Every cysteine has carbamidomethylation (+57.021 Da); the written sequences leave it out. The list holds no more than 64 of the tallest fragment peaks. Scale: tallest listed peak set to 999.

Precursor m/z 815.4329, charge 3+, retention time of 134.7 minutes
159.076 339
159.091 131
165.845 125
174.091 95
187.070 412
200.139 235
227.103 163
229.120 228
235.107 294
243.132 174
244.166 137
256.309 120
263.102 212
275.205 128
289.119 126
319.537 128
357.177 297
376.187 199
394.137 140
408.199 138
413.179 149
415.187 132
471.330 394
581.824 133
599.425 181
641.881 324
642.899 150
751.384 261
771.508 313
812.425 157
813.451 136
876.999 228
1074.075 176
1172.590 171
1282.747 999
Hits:
* GEIDFMLENLPEWVTAKPVKK (confidence 0.90)
Modified residues: none | Formula: C113H178N26O32S | Calculated mass: 2443.2821 Da | Error: -2.1 ppm | Matched intensity: 69% | Protein match: Aldehyde dehydrogenase family 3 member A2 (ALDH3A2, P51648) | Organism: Homo sapiens | Precursor neutral mass: 2443.277 Da | Termini: one end was not made by the enzyme | Order taken from the database: G1-E2, I3-D4, F5-L10, P11-V14, T15-A16, P18-V19
What each peak is: {"y2": 275.21, "y4": 471.33, "y5": 599.43, "y7": 771.51, "y11": 1282.75, "y11^2+": 641.88, "b2": 187.07, "b4": 415.19, "a2": 159.08, "int AK": 200.14, "int PE": 227.10, "int ID": 229.12, "int DF-28": 235.11, "int EI": 243.13, "int DF": 263.10, "int LEN": 357.18, "int IDF": 376.19, "int PEW": 413.18, "W immonium": 159.09}

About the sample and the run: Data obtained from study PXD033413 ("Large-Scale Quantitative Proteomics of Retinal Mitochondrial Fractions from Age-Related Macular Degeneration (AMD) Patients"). The analysed material came from Homo sapiens. Conditions of this sample: material: retinal pigment epithelium, organelle-enriched fraction; clinical group: early AMD (Minnesota Grading System stage 2). Digestion was done with trypsin. Instrument used: Orbitrap Fusion Lumos.